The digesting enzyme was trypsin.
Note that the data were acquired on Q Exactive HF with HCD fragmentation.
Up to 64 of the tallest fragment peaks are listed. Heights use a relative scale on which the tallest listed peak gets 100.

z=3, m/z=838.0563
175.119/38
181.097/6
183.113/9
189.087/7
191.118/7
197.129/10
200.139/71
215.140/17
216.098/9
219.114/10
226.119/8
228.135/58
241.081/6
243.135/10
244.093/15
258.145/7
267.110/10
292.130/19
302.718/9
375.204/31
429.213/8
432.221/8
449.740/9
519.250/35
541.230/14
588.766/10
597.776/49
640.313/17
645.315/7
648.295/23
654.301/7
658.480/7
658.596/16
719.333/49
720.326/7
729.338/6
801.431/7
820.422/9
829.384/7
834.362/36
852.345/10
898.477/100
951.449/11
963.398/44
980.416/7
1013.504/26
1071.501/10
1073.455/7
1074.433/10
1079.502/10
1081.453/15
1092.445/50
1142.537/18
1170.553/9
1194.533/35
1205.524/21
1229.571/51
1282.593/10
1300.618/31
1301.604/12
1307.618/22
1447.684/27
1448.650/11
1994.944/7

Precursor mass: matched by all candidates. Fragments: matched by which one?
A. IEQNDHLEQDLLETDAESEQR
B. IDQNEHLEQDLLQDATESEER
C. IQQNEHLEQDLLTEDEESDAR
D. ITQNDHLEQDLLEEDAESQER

Option D: ITQNDHLEQDLLEEDAESQER. The number of matched b and y ions is 8 for A, 2 for B, 3 for C and 15 for D.

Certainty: very high, 99%
Interpreted peaks: y1 175.119, b2-18 197.129, b2 215.140, internal SQ 216.098, internal LE 243.135, internal QD 244.093, y3 432.221, y4 519.250, b10-18^2 588.766, b10^2 597.776, b11-18^2 645.315, y5 648.295, y6 719.333, y7 834.362, b8 951.449, y8 963.398, y9-18 1074.433, b9 1079.502, y9 1092.445, b10 1194.533, y10 1205.524, y11-18 1300.618, y11-17 1301.604, b11 1307.618